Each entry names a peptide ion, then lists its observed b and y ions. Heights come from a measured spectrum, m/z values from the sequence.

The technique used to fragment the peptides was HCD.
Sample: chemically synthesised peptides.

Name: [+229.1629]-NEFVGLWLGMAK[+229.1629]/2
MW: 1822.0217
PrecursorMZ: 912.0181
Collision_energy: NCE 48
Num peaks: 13
344.213 519 b1
376.276 180 y1
447.313 120 y2
473.256 999 b2
578.353 40 y3
620.324 539 b3
635.375 110 y4
719.393 230 b4
748.459 50 y5
776.414 440 b5
889.498 110 b6
934.538 20 y6
1075.577 20 b7

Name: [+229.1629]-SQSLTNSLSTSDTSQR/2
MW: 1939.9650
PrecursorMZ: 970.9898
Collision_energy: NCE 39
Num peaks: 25
175.119 320 y1
303.178 70 y2
317.202 330 b1
390.210 110 y3
445.261 290 b2
491.257 999 y4
532.293 430 b3
606.284 60 y5
645.377 290 b4
693.316 70 y6
746.425 210 b5
794.364 70 y7
860.468 210 b6
881.396 180 y8
947.500 230 b7
994.480 70 y9
1060.584 110 b8
1081.512 100 y10
1147.616 80 b9
1195.555 130 y11
1248.663 40 b10
1296.603 170 y12
1409.687 50 y13
1450.722 110 b12
1496.719 80 y14

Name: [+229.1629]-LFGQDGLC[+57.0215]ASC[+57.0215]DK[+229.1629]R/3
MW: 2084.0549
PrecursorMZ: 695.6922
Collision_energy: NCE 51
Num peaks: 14
175.119 799 y1
266.692 190 y2²⁺
343.254 999 b1
490.323 460 b2
532.377 220 y2
547.344 330 b3
647.404 100 y3
675.403 160 b4
790.430 340 b5
847.451 240 b6
894.466 50 y5
960.535 30 b7
1125.534 30 y7
1295.640 20 y9

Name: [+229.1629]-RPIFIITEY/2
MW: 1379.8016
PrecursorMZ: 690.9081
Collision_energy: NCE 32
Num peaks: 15
182.081 120 y1
311.124 50 y2
372.242 120 b4²⁺
386.271 90 b1
412.171 70 y3
428.784 410 b5²⁺
485.326 569 b6²⁺
535.850 559 b7²⁺
596.408 40 b3
600.371 999 b8²⁺
743.477 130 b4
856.561 400 b5
969.645 440 b6
1070.692 180 b7
1199.735 130 b8

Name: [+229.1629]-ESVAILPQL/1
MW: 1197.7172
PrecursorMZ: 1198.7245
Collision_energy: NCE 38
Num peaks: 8
260.160 10 y2
357.213 60 y3
359.213 110 b1
446.245 200 b2
545.313 360 b3
616.350 999 b4
729.434 410 b5
842.518 90 b6

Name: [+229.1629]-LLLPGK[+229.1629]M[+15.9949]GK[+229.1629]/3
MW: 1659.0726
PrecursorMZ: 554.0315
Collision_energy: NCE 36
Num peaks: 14
343.254 636 b1
376.276 61 y1
433.297 242 y2
456.338 848 b2
497.810 30 y5²⁺
540.881 182 b6²⁺
546.336 515 y6²⁺
569.422 999 b3
602.878 151 y7²⁺
614.399 61 b7²⁺
659.420 151 y8²⁺
723.497 30 b5
1091.665 121 y6
1284.811 91 b8